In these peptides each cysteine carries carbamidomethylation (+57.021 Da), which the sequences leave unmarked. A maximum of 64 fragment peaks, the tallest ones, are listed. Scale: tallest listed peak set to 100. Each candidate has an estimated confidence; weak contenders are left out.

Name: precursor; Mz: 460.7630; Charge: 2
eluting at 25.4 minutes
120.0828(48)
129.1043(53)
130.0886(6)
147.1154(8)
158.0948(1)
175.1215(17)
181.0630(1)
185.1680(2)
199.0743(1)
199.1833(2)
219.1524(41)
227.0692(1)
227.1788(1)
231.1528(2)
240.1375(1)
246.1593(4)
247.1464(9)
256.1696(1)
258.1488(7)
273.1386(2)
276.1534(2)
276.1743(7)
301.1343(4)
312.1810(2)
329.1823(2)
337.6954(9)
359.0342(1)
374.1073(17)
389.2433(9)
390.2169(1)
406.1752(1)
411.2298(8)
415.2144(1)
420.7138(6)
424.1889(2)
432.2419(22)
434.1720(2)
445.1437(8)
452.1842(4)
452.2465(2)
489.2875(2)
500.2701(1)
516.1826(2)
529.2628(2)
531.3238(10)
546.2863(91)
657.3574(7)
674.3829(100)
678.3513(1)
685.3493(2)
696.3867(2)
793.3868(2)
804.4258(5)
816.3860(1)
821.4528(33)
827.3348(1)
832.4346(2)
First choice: VFKNWAR
Assignment confidence: 0.99
Formula: C44H65N13O9; Precursor mass error: +9.4 ppm; Share of listed intensity explained: 72%; Bond coverage: 6 of 6; Source protein: Alpha-N-acetylgalactosaminide alpha-2,6-sialyltransferase 5 (ST6GALNAC5, Q9BVH7); Protein's organism: Homo sapiens; Residues the ladder does not order: none
Annotation:
- 120.0828: imm F
- 158.0948: y(1)-NH3
- 175.1215: y(1)
- 219.1524: a(2)
- 246.1593: y(2)
- 247.1464: b(2)
- 273.1386: int NW-CO
- 276.1743: int FK
- 301.1343: int NW
- 329.1823: b(5)-H2O 2+
- 337.6954: y(5) 2+
- 390.2169: int FKN
- 411.2298: y(6) 2+
- 415.2144: y(3)-NH3
- 432.2419: y(3)
- 489.2875: b(4)
- 500.2701: int KNWA
- 529.2628: y(4)-NH3
- 546.2863: y(4)
- 657.3574: b(5)-H2O
- 674.3829: y(5)
- 804.4258: y(6)-NH3
- 821.4528: y(6)

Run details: Organism(s): Homo sapiens. Digestion was done with trypsin. Fragmentation method: HCD.